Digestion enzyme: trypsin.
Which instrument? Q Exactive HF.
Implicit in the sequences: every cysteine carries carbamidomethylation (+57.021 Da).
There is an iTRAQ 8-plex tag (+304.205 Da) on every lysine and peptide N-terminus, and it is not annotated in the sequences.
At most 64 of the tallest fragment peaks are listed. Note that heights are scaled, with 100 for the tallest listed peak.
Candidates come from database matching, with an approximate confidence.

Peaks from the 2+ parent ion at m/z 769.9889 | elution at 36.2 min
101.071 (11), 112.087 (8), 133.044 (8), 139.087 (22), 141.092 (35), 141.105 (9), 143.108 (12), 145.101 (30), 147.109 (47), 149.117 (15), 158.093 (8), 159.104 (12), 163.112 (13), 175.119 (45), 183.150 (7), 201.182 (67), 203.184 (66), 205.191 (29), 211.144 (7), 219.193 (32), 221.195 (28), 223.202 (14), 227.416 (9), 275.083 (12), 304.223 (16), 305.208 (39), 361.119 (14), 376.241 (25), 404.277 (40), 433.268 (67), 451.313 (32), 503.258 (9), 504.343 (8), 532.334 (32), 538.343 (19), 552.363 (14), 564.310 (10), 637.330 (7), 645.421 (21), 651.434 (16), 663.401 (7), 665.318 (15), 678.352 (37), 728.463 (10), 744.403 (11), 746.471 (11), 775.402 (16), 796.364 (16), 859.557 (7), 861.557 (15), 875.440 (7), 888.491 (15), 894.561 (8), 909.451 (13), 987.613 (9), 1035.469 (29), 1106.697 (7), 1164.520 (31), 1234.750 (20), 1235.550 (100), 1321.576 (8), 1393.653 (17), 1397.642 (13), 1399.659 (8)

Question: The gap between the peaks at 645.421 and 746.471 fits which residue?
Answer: The peaks are 101.050 apart, matching threonine (T) with residue mass 101.048.

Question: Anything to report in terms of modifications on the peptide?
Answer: Negative.

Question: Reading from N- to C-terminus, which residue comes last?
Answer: Lysine, symbol K.

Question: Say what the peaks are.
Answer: {"451.31": "y(1)", "552.36": "y(2)", "894.56": "y(5)", "1106.70": "y(7)", "433.27": "b(1)", "532.33": "b(2)", "645.42": "b(3)", "746.47": "b(4)", "859.56": "b(5)", "987.61": "b(6)", "663.40": "y(3)-NH3", "728.46": "b(4)-H2O", "504.34": "a(2)", "101.07": "imm. Q", "305.21": "whole tag"}

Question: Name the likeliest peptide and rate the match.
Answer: QVLTLQTK, 99%
Probably mixed in: AECMLQQAER (2+, m/z 770.38): y(1) 175.12, y(4) 503.26, b(3) 665.32, b(4) 796.36, y(7) 875.44, y(8) 1035.47